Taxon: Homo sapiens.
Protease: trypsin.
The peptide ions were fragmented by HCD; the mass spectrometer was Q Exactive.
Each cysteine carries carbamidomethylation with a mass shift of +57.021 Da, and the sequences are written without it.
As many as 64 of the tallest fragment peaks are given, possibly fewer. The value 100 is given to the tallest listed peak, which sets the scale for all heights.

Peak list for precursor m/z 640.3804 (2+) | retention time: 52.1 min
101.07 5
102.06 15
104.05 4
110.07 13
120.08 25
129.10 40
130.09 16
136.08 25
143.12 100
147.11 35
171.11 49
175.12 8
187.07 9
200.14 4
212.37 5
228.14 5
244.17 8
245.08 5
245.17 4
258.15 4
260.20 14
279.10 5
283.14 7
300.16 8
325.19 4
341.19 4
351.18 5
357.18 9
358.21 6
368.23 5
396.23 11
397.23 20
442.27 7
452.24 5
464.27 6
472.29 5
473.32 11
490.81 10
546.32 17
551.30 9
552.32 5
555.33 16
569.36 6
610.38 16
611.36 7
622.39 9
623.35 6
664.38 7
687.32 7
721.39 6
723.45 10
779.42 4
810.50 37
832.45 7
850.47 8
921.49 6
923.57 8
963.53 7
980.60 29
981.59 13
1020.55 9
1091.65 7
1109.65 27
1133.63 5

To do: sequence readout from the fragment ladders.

The neutral mass is 1278.746 Da for the 2+ precursor at m/z 640.3804.

Here is the y series, read from the C-terminus and starting from water plus a proton (19.018):
y1 147.11: +128.09 = K
y2 260.20: +113.09 = L/I
y4 473.32: +213.12 = a gap that fits G + R, or N + V (order open)
y5 610.38: +137.06 = H
y6 723.45: +113.07 = L/I
y7 810.50: +87.05 = S
y8 923.57: +113.07 = L/I
y9 980.60: +57.03 = G
y10 1109.65: +129.05 = E
MH+ exceeds the last y ion by 170.10, corresponding to a gap that fits A + V, or G + L/I (order open)

For the b series, read from the N-terminus and start from a proton (1.007):
b2 171.11: +170.10 = a gap that fits A + V, or G + L/I (order open)
b3 300.16: +129.05 = E
b4 357.18: +57.02 = G
b(n) 921.49: +564.31 = unidentified residues
b(n) 1020.55: +99.06 = V
b(n) 1133.63: +113.08 = L/I
Subtract the last b ion from the whole peptide (MH+, less water): 128.11 = K

Given the precursor mass, the b ion at 921.49 and the y ion at 473.32 break bonds that are 114.05 apart: N

From these steps alone: [170.10 Da]EGLSLHNVLK. Each L may be isoleucine.

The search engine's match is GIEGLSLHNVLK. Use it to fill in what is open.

170.10 = GI (calculated 170.106)
Total: 1278.730 Da calculated, 1278.746 Da from the precursor.

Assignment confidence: 0.99
Peaks accounted for: 102.06 imm E, 110.07 imm H, 129.10 y1-H2O, 130.09 y1-NH3, 143.12 a2, 147.11 y1, 171.11 b2, 187.07 int EG, 258.15 int GLS, 260.20 y2, 300.16 b3, 351.18 int HNV, 357.18 b4, 397.23 y7-NH3++, 452.24 b9-H2O++, 464.27 int LHNV, 473.32 y4, 490.81 y9++, 546.32 y10-H2O++, 555.33 y10++, 610.38 y5, 723.45 y6, 810.50 y7, 921.49 b9, 923.57 y8, 980.60 y9, 1020.55 b10, 1091.65 y10-H2O, 1109.65 y10, 1133.63 b11